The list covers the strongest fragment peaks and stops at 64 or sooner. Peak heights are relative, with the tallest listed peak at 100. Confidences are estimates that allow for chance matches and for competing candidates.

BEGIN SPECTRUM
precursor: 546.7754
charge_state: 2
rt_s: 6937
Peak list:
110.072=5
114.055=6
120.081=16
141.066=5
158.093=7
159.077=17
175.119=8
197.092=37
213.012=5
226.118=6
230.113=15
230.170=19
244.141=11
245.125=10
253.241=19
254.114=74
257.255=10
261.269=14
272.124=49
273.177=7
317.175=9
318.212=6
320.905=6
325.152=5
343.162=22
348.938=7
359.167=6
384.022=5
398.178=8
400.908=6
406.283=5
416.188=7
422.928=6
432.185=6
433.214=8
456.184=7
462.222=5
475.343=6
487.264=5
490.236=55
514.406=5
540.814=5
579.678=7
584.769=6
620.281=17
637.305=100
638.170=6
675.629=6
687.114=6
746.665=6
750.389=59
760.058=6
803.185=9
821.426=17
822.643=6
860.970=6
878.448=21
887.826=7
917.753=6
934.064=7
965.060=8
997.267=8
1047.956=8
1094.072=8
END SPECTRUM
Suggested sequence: [Acetyl]-ATGALFGGNSR
Confidence: 0.99
PTMs: acetylation on the N-terminus
Elemental formula: C46H73N15O16
Monoisotopic mass: 1091.5360 Da
Precursor mass error: +0.3 ppm
Bonds covered: 8 of 10
Species: Mytilus galloprovincialis
Observed mass: 1091.536 Da
Residues the ladder does not order: G8-S10
Fragment matches:
| m/z | ion |
|---|---|
| 637.305 | y6+ |
| 254.114 | b3-H2O+ |
| 750.389 | y7+ |
| 490.236 | y5+ |
| 272.124 | b3+ |
| 197.092 | b2-H2O+ |
| 343.162 | b4+ |
| 878.448 | y9+ |
| 620.281 | y6-NH3+ |
| 159.077 | internal-TG |
| 821.426 | y8+ |
| 120.081 | imm(F) |
| 230.113 | internal-TGA |
| 244.141 | y2-H2O+ |
| 245.125 | y2-NH3+ |
| 175.119 | y1+ |
| 433.214 | y4+ |
| 416.188 | y4-NH3+ |
| 158.093 | y1-NH3+ |
| 359.167 | y3-NH3+ |
| 114.055 | b1+ |
| 141.066 | internal-TG-H2O |
| 325.152 | b4-H2O+ |

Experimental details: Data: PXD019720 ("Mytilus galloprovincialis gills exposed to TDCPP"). The sample originates from Mytilus galloprovincialis. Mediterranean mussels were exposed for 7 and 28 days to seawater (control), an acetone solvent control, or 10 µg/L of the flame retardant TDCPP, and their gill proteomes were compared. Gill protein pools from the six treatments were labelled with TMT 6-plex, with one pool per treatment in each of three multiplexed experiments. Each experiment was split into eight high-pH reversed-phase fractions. Sample details: run type: fraction series; material: gills; mixed conditions: control, solvent control (acetone) and TDCPP 10 µg/L at 7 and 28 days; extract: high pH reversed-phase peptide fraction; fraction: fraction 3. The proteins were cleaved with trypsin. Spectra were acquired on LTQ Orbitrap Elite.